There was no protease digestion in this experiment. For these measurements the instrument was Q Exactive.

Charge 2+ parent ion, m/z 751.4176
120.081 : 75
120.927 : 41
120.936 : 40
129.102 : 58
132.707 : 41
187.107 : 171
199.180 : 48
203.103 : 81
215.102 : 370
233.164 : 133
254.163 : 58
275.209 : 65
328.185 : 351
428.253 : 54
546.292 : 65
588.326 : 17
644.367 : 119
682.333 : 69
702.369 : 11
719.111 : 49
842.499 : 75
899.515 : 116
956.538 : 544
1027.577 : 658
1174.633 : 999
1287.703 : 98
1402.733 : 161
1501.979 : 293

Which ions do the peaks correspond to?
{"275.209": "y2 +KK", "842.499": "y7", "899.515": "y8 +G", "956.538": "y9 +G", "1027.577": "y10 +A", "1174.633": "y11 +F", "644.367": "y12^2 +I", "215.102": "b2 +DV", "328.185": "b3 +I", "546.292": "b5 +FA", "129.102": "y1-18", "187.107": "a2", "120.081": "imm F"}

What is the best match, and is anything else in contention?
DVIFAGGPEEVLKK (firm, 99%)